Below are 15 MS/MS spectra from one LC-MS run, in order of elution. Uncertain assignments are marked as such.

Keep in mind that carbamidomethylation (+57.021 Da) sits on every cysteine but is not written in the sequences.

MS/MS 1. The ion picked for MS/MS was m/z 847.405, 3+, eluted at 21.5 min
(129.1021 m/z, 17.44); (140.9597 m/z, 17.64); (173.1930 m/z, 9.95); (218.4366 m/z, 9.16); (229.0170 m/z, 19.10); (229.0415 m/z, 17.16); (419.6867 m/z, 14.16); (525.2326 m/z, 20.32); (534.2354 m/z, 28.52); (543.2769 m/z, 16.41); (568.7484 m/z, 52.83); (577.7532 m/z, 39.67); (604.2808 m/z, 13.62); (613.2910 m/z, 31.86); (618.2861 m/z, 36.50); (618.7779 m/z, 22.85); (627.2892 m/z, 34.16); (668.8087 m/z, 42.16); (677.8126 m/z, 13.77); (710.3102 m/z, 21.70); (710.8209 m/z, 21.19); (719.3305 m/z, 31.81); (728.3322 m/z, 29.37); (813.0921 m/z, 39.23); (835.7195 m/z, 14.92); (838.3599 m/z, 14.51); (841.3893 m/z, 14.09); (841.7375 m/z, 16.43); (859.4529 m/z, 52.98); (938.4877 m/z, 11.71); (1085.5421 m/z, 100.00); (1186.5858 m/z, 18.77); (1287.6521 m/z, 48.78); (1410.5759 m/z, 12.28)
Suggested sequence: KGCNPSGHTQSVTTPEPAKEGTKE
Posterior probability: 90%
Source protein: Breast carcinoma-amplified sequence 1 (BCAS1, O75363)
Position in protein: 341-364
Species: Homo sapiens
Order not fixed by the main ion series: K1-H8, T9-Q10, P15-E16, P17-E24
Peak identities: {"y10": 1085.5421, "y8": 859.4529, "b11-H2O^2": 568.7484, "y12": 1287.6521, "b13-H2O^2": 668.8087, "b11^2": 577.7532, "b12-H2O^2": 618.2861, "b12^2": 627.2892, "b14-H2O^2": 719.3305, "b14^2": 728.3322, "b10^2": 534.2354, "b12-NH3^2": 618.7779, "b10-H2O^2": 525.2326, "y11": 1186.5858, "precursor-NH3^3": 841.7375, "y10^2": 543.2769, "b8": 838.3599, "b8^2": 419.6867, "b16^2": 841.3893, "b13^2": 677.8126}

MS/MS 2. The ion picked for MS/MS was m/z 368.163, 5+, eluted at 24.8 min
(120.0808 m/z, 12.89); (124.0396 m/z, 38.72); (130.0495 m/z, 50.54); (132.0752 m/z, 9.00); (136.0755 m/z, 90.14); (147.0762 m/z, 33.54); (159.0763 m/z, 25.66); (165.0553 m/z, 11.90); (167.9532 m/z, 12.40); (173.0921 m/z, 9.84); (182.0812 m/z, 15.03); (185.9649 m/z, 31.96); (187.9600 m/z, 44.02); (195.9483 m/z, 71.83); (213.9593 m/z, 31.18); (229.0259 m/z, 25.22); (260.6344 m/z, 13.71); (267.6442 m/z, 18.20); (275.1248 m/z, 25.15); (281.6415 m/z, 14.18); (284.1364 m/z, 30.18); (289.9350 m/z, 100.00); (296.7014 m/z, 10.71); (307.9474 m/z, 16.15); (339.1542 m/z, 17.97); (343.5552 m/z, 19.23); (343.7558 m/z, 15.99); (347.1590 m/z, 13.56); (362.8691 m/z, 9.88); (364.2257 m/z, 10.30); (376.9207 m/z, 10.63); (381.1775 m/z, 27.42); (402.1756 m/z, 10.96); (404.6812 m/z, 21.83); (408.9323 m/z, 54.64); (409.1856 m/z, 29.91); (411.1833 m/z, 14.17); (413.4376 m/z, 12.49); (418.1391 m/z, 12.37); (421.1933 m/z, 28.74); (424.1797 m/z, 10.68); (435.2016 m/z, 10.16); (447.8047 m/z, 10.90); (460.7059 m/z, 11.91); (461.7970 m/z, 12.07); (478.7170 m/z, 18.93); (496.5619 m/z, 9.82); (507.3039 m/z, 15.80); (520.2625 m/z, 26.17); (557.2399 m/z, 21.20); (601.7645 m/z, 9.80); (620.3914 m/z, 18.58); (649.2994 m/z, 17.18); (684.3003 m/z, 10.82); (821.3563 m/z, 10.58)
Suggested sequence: KSWEDNQQGDEALDTT
Posterior probability: 60%
Peak identities: {"y5": 520.2625, "y6": 649.2994, "y8": 821.3563}

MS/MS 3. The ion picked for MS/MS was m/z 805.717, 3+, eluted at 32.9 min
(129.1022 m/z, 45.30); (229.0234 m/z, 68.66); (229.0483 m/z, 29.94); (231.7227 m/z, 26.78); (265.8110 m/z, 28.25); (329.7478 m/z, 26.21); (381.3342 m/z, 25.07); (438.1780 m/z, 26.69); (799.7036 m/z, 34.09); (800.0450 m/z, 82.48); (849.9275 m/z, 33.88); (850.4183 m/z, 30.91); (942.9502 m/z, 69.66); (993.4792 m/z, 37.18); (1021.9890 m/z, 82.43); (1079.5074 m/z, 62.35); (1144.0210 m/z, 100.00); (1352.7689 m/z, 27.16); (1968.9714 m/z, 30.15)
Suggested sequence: KEDGTGESAGGSPARSLTRSSTYT
Posterior probability: 90%
Source protein: Syntaphilin (SNPH, O15079)
Position in protein: 193-216
Species: Homo sapiens
Order not fixed by the main ion series: G6-E7, S8-T24
Peak identities: {"y23^2": 1144.0210, "precursor-NH3^3": 800.0450, "y21^2": 1021.9890, "y19^2": 942.9502, "y22^2": 1079.5074, "y20^2": 993.4792, "precursor-H2O^3": 799.7036, "y17^2": 849.9275}

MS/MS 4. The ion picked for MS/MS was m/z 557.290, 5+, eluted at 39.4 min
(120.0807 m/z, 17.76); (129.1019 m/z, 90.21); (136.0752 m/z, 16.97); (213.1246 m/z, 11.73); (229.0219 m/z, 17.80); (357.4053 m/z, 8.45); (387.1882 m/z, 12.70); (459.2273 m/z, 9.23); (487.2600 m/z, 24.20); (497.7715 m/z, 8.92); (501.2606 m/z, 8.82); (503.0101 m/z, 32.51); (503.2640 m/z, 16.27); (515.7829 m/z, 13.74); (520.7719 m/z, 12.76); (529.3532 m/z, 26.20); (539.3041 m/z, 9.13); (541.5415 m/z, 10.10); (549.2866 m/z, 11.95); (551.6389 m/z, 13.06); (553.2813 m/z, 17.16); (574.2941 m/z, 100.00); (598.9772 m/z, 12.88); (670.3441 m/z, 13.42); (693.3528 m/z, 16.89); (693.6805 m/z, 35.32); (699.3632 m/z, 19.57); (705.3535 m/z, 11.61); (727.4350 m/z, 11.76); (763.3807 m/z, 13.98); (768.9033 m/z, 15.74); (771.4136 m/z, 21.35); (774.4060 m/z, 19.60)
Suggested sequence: KFQDLGVKNSEPSARHVDSLSQRSP
Posterior probability: 90%
Source protein: Septin-9 (SEPTIN9, Q9UHD8)
Position in protein: 62-86
Species: Homo sapiens
Order not fixed by the main ion series: K1-N9, S10-E11, P12-A14, R15-H16, V17-D18, Q22-P25
Peak identities: {"y5": 574.2941, "y4": 487.2600, "b7-NH3": 771.4136, "y7": 774.4060, "b19^3": 699.3632, "immonium F": 120.0807, "y14^2": 768.9033, "b9^2": 515.7829, "b18^3": 670.3441, "b16^3": 598.9772, "PSARH internal": 549.2866, "SQRS internal": 459.2273, "b14^3": 501.2606}

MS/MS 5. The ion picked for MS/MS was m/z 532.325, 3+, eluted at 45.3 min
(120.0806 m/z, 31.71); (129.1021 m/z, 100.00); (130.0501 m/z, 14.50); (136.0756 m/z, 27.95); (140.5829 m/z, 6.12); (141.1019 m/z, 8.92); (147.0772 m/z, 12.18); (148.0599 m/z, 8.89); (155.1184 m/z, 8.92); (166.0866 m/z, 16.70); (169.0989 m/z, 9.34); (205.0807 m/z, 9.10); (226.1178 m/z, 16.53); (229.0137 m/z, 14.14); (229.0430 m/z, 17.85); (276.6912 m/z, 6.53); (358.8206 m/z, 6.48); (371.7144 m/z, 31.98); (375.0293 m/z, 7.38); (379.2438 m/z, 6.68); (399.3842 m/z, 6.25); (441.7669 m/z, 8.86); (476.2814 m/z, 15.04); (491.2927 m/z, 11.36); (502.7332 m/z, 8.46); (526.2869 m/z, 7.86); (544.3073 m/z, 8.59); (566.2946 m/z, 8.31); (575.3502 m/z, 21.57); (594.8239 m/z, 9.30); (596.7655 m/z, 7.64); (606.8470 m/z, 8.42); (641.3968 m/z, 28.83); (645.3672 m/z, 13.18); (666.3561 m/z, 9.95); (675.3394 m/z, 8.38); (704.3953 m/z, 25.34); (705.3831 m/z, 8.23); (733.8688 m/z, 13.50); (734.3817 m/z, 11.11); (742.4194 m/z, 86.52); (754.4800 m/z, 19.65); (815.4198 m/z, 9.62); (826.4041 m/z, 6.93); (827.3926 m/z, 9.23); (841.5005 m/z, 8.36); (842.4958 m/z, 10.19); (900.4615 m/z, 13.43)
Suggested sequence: KAAGISLIVPGKSPTR
Posterior probability: 90%
Source protein: Rap1 GTPase-activating protein 1 (RAP1GAP, P47736)
Position in protein: 472-487
Species: Homo sapiens
Order not fixed by the main ion series: K1-L7, G11-R16
Peak identities: {"y7": 742.4194, "y7^2": 371.7144, "b7": 641.3968, "b8": 754.4800, "y6": 645.3672}
Further peaks fit a co-eluting peptide: KHIAEVSQEVTRSL/3 at m/z 532.96, with b3 379.2438, y4 476.2814, y5 575.3502, y6 704.3953

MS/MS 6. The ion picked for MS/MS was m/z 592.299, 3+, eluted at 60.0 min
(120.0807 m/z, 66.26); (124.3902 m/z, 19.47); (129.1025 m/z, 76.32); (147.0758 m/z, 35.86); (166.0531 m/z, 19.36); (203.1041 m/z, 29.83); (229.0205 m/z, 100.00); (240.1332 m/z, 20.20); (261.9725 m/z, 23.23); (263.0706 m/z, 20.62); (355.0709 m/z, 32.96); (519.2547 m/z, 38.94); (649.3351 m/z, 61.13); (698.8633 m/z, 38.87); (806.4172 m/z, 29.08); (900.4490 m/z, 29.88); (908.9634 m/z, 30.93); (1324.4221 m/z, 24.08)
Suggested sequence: KYREWHHFLVVNM[Oxidation]
Posterior probability: 90%
Source protein: Phosphatidylethanolamine-binding protein 1 (PEBP1, P30086)
Position in protein: 80-92
Species: Homo sapiens
Order not fixed by the main ion series: K1-H6, F8-L9, V11-N12
Peak identities: {"immonium F": 120.0807, "b9^2": 649.3351, "b7^2": 519.2547, "b10^2": 698.8633, "b6": 900.4490, "y2-NH3": 263.0706, "y1": 166.0531}

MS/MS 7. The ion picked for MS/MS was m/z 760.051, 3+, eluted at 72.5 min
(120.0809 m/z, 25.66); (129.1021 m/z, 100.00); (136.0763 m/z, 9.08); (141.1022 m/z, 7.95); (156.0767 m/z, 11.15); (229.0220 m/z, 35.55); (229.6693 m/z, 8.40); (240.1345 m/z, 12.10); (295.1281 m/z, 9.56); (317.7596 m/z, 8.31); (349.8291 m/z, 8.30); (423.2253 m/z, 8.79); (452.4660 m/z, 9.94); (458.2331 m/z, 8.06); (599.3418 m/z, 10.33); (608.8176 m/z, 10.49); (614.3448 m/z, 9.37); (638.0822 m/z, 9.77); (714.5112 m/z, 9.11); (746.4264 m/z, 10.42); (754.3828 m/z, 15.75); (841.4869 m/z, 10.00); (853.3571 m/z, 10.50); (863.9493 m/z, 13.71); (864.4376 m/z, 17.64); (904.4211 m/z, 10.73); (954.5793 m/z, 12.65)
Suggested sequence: KGSLEVLNLKDVEEGDEKFE
Posterior probability: 90%
Source protein: Ribosome maturation protein SBDS (SBDS, Q9Y3A5)
Position in protein: 231-250
Species: Homo sapiens
Order not fixed by the main ion series: K1-V6, L7-N8, K10-D11, V12-E13, E14-D16, F19-E20
Peak identities: {"immonium F": 120.0809, "precursor-NH3^3": 754.3828, "b16^2": 863.9493, "b9": 954.5793, "y7": 853.3571, "b11^2": 599.3418, "b8": 841.4869, "y2": 295.1281, "b6": 614.3448, "y3": 423.2253}

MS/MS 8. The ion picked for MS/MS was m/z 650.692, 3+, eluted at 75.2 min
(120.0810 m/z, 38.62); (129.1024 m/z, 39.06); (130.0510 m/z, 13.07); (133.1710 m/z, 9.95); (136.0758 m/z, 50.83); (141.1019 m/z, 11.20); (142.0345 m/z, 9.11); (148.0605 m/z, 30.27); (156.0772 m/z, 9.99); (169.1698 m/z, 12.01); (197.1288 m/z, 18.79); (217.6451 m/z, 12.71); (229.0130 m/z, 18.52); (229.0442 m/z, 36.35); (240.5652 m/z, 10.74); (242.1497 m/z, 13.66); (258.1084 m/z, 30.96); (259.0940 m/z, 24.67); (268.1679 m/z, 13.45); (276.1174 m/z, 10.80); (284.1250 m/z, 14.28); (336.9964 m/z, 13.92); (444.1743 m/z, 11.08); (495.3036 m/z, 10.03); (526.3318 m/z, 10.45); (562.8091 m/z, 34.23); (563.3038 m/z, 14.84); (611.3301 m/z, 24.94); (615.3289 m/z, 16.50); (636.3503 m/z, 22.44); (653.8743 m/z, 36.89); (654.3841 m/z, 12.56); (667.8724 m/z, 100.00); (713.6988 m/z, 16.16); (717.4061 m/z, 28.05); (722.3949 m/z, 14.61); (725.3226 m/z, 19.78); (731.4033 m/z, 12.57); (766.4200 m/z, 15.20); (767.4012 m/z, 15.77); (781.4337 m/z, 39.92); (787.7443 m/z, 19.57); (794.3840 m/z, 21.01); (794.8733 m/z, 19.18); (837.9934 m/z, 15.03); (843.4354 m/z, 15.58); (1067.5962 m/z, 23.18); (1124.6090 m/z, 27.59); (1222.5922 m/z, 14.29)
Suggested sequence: KRSAELPDAVGPIVQLQE
Posterior probability: 90%
Source protein: KH domain-containing RNA-binding protein QKI (QKI, Q96PU8)
Position in protein: 67-84
Species: Homo sapiens
Order not fixed by the main ion series: K1-V10
Peak identities: {"b13^2": 667.8724, "b15^2": 781.4337, "b11^2": 562.8091, "y2-H2O": 258.1084, "y1": 148.0605, "b14^2": 717.4061, "b11": 1124.6090, "b12^2": 611.3301, "y2-NH3": 259.0940, "b10": 1067.5962, "b16^2": 837.9934, "PDA internal": 284.1250, "y1-H2O": 130.0510, "y2": 276.1174}

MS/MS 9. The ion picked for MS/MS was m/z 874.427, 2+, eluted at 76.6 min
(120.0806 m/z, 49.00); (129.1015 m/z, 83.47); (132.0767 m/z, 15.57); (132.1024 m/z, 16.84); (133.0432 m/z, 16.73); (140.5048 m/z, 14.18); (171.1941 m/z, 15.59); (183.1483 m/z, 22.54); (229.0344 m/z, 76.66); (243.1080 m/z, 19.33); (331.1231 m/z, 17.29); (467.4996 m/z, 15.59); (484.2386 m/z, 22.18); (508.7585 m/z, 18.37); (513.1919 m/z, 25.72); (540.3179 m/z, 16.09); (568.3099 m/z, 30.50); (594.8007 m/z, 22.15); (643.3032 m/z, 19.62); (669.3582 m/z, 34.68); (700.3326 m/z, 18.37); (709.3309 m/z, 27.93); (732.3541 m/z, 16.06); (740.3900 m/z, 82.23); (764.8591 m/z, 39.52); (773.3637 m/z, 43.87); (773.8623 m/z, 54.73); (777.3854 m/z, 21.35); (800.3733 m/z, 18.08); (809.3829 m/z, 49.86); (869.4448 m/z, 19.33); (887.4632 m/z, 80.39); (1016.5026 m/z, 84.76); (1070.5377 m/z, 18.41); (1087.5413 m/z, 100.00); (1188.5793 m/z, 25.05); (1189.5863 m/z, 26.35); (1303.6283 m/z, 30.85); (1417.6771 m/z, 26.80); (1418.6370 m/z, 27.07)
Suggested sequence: KGPDGLTAFEATDNQAI
Posterior probability: 99%
Source protein: Myotrophin (MTPN, P58546)
Position in protein: 97-113
Species: Homo sapiens
Order not fixed by the main ion series: K1-L6
Peak identities: {"b11": 1087.5413, "b10": 1016.5026, "b8": 740.3900, "b9": 887.4632, "b15^2 M+1": 773.8623, "immonium F": 120.0806, "b15^2": 773.3637, "b15-NH3^2": 764.8591, "b7": 669.3582, "b13": 1303.6283, "b6": 568.3099, "b14^2": 709.3309, "b14": 1417.6771, "b12 M+1": 1189.5863, "b12": 1188.5793, "PDGLT internal": 484.2386, "b12^2": 594.8007, "y6-H2O": 643.3032, "NQ internal": 243.1080, "b9-H2O": 869.4448, "b10^2": 508.7585, "b14-H2O^2": 700.3326, "b16-NH3^2": 800.3733, "TDN internal": 331.1231, "y1": 132.1024, "a6": 540.3179, "y7": 732.3541}

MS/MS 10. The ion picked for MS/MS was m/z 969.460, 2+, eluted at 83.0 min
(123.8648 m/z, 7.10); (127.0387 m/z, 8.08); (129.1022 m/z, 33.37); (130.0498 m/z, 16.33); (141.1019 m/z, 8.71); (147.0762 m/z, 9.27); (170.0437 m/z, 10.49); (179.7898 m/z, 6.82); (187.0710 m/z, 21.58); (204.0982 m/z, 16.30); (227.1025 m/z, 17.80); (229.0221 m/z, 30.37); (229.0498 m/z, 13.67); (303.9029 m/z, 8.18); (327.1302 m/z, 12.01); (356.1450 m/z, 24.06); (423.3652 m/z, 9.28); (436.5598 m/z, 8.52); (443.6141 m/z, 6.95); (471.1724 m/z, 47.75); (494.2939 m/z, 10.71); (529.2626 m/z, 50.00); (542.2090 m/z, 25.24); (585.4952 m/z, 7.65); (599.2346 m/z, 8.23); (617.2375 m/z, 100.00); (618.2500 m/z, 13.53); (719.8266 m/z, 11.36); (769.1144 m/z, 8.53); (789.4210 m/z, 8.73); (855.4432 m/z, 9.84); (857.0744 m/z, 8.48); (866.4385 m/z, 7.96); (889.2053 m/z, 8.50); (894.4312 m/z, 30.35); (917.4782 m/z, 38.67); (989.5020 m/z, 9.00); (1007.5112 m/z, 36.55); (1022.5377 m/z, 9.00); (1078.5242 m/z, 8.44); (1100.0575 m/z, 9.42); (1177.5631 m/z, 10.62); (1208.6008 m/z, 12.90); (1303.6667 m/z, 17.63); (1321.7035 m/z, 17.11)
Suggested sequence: KECSIYLIGGSIPEEDAG
Posterior probability: 90%
Source protein: Omega-amidase NIT2 (NIT2, Q9NQR4)
Position in protein: 74-91
Species: Homo sapiens
Order not fixed by the main ion series: K1-L7, G9-S11, P13-D16, A17-G18
Peak identities: {"y6": 617.2375, "PEED internal": 471.1724, "b8": 1007.5112, "b7": 894.4312, "PEEDA internal": 542.2090, "PEE internal": 356.1450, "b12-H2O": 1303.6667, "b12": 1321.7035, "b11": 1208.6008, "y2": 147.0762, "b8-H2O": 989.5020, "y6-H2O": 599.2346, "a7": 866.4385}

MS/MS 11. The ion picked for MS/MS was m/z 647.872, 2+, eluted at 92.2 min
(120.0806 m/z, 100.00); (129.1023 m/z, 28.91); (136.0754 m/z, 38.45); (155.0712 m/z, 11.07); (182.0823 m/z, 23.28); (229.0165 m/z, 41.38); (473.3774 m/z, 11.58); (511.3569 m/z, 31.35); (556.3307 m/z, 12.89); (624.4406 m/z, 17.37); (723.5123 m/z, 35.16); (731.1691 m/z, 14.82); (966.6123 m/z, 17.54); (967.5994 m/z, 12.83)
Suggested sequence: KAVIVLVENFY
Posterior probability: 99%
Source protein: Protein S100-A16 (S100A16, Q96FQ6)
Position in protein: 10-20
Species: Homo sapiens
Order not fixed by the main ion series: K1-V5, E8-N9
Peak identities: {"immonium F": 120.0806, "immonium Y": 136.0754, "b7": 723.5123, "b5": 511.3569, "y1": 182.0823, "b9": 966.6123, "b6": 624.4406}

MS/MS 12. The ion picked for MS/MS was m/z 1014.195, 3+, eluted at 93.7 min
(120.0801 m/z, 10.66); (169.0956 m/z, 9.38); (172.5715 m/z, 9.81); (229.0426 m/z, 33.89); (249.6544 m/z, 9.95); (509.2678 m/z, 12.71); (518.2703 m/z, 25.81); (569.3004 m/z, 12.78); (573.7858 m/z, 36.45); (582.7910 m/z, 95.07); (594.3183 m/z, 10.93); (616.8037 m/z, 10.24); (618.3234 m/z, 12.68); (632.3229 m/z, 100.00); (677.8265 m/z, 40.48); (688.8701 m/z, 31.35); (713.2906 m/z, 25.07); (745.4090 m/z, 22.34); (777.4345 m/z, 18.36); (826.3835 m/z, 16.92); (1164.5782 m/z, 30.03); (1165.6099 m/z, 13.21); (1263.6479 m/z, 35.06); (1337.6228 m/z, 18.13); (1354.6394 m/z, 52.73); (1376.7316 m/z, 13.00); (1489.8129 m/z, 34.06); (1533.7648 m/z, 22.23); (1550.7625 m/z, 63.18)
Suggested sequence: KRMFESENKILSKEGVIHFLELYET
Posterior probability: 60%
Peak identities: {"b10^2": 632.3229, "y9^2": 582.7910, "y9-H2O^2": 573.7858, "b10": 1263.6479, "b11^2": 688.8701, "y9": 1164.5782, "b11": 1376.7316, "immonium F": 120.0801}

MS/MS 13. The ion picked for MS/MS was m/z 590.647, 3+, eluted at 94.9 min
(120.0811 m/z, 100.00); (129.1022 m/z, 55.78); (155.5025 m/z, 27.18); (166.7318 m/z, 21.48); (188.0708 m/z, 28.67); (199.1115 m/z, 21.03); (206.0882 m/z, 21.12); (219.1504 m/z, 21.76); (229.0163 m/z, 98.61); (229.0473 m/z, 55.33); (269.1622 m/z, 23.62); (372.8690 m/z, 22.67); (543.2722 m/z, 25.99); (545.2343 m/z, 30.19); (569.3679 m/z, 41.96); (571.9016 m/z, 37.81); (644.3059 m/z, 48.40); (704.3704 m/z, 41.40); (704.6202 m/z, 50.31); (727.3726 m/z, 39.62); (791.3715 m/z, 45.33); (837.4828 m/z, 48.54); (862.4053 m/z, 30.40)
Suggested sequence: KVIDLPGGGAAFVM[Oxidation]EHL
Posterior probability: 90%
Source protein: Fructosamine-3-kinase (FN3K, Q9H479)
Position in protein: 75-91
Species: Homo sapiens
Order not fixed by the main ion series: K1-L5, P6-G9, M14-E15, H16-L17
Peak identities: {"immonium F": 120.0811, "b9": 837.4828, "y5": 644.3059, "y6": 791.3715, "b5": 569.3679, "y6-CH4SO": 727.3726, "y7": 862.4053, "y4": 545.2343, "y2": 269.1622}

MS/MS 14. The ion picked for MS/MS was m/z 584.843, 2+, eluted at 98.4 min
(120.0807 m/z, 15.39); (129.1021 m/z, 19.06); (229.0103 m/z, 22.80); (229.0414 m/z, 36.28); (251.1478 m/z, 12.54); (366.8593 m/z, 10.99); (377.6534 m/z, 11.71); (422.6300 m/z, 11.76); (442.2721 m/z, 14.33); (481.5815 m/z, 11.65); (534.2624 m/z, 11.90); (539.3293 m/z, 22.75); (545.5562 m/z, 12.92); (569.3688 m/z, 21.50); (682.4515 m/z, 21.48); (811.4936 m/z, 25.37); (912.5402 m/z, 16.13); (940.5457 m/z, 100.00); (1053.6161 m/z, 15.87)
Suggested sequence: KILDVLEEIP
Posterior probability: 99%
Source protein: NADH dehydrogenase [ubiquinone] 1 alpha subcomplex subunit 5 (NDUFA5, Q16718)
Position in protein: 30-39
Species: Homo sapiens
Order not fixed by the main ion series: K1-V5
Peak identities: {"b8": 940.5457, "b7": 811.4936, "b5": 569.3688, "b6": 682.4515, "a8": 912.5402, "b9": 1053.6161}

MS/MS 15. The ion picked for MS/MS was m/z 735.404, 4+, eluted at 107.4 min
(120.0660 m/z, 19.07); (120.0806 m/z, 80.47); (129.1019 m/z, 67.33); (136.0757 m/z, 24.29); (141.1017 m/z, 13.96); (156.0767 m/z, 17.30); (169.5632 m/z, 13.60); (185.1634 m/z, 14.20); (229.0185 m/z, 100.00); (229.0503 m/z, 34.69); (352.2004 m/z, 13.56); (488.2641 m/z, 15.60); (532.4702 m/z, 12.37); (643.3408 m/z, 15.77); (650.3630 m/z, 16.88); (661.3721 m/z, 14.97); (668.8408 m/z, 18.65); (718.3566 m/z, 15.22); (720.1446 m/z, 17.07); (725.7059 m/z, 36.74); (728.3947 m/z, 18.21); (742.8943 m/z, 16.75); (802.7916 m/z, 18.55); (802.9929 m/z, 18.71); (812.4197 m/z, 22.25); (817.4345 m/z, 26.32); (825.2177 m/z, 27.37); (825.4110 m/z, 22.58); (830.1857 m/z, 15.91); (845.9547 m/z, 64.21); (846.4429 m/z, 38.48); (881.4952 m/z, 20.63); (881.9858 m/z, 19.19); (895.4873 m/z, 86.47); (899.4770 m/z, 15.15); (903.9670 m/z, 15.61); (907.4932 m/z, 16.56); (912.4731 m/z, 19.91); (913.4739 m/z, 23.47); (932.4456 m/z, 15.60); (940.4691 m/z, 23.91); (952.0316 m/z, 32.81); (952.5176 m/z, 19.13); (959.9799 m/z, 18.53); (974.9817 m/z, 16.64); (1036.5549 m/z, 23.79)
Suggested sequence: KQGLLPSLEDLLFYTIAEGQEKIPVH
Posterior probability: 90%
Source protein: Glutaminase kidney isoform, mitochondrial (GLS, O94925)
Position in protein: 132-157
Species: Homo sapiens
Order not fixed by the main ion series: K1-F13, T15-A17, G19-I23
Peak identities: {"b24^3": 895.4873, "b2-H2O^2": 120.0806, "b17^2": 952.0316, "immonium Y": 136.0757, "y9": 1036.5549, "y1": 156.0767, "y13^2": 742.8943, "y8": 907.4932, "y12^2": 661.3721, "y3": 352.2004}

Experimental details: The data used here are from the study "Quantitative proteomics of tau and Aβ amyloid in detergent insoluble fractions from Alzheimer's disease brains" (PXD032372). The origin of the sample is Homo sapiens. Sample conditions: material: frontal cortex; clinical group: Alzheimer's disease. Enzyme used for proteolysis: Lys-N. Spectra from Orbitrap Eclipse, fragmentation method HCD.